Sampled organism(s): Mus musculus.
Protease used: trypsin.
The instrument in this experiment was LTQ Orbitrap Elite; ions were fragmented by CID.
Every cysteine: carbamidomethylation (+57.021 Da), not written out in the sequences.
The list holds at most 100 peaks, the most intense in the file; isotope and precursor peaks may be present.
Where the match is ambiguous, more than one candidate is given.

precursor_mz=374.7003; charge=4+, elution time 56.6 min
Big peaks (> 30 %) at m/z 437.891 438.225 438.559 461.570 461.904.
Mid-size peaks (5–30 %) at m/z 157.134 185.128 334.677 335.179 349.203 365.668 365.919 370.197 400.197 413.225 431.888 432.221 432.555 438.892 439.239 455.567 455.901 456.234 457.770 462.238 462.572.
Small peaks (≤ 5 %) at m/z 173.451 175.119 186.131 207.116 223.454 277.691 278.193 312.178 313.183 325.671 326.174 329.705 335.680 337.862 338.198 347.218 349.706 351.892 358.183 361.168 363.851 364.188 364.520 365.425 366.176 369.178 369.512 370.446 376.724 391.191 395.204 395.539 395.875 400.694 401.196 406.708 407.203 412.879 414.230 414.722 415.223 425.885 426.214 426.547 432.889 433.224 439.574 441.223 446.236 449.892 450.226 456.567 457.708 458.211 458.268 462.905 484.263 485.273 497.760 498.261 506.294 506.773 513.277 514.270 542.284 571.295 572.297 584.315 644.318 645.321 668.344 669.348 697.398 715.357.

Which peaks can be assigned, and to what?
| m/z | ion |
|---|---|
| 437.891 | y11+++ |
| 438.225 | y11+++ isotope |
| 461.570 | y12+++ |
| 461.904 | y12+++ isotope |
| 438.559 | y11+++ 2nd isotope |
| 334.677 | y6++ |
| 462.238 | y12+++ 2nd isotope |
| 185.128 | b2 |
| 157.134 | a2 |
| 438.892 | y11+++ 3rd isotope |
| 400.197 | y7++ |
| 462.572 | y12+++ 3rd isotope |
| 335.179 | y6++ isotope |
| 413.225 | y3 |
| 349.203 | b6++ |
| 370.197 | p-H2O++++ |
| 513.277 | internal QRLD |
| 484.263 | y4 |
| 312.178 | y2 |
| 571.295 | y5 |
| 668.344 | y6 |
| 395.204 | y10+++ |
| 391.191 | y7-H2O++ |
| 497.760 | b9-H2O++ |
| 414.722 | b7++ |
| 325.671 | y6-H2O++ |
| 207.116 | y3++ |
| 395.539 | y10+++ isotope |
| 457.708 | y8++ |
| 370.446 | p-NH3++++ |
| 349.706 | b6++ isotope |
| 458.211 | y8++ isotope |
| 335.680 | y6++ 2nd isotope |
| 697.398 | b6 |
| 498.261 | b9-H2O++ isotope |
| 669.348 | y6 isotope |
| 175.119 | y1 |
| 441.223 | b12+++ |
| 395.875 | y10+++ 2nd isotope |
| 542.284 | b10++ |
| 313.183 | y2 isotope |
| 326.174 | y6-H2O++ isotope |
| 414.230 | y3 isotope |
| 415.223 | b7++ isotope |
| 223.454 | y6+++ |
| 186.131 | b2 isotope |
| 572.297 | y5 isotope |

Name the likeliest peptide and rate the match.
#1 LAQRLDMPSATHR	0.99

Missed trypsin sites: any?
1 (after R4).